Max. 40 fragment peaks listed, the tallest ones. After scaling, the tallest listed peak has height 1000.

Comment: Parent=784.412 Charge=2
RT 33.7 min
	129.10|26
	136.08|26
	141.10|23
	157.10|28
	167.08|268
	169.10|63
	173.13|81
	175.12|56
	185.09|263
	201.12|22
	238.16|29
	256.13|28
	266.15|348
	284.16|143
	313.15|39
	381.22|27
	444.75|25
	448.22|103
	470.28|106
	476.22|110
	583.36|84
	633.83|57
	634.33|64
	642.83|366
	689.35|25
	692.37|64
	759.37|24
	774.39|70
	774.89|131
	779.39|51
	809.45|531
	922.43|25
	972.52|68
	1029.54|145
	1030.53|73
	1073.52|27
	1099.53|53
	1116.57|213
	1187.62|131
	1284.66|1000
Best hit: PSVPASGYPELPTPR
Assignment confidence: 99%
Alternatives: none found
Molecular formula: C71H110N18O22 | Calculated monoisotopic mass: 1566.8042 Da | Bonds covered: 10 of 14 | Taxon: Homo sapiens
Annotation: 136.08 -> immonium Y; 141.10 -> int. PA-CO; 157.10 -> a2; 167.08 -> b2-H2O; 169.10 -> int. PA; 175.12 -> y1; 185.09 -> b2; 256.13 -> int. PAS; 266.15 -> b3-H2O; 284.16 -> b3; 313.15 -> int. PASG; 381.22 -> b4; 470.28 -> y4; 476.22 -> int. PASGY; 583.36 -> y5; 633.83 -> y12-H2O^2; 634.33 -> y12-H2O^2 M+1; 642.83 -> y12^2; 692.37 -> y13^2; 759.37 -> b8; 809.45 -> y7; 972.52 -> y8; 1029.54 -> y9; 1116.57 -> y10; 1187.62 -> y11; 1284.66 -> y12

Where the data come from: Origin (species): Homo sapiens. Fragmentation by HCD.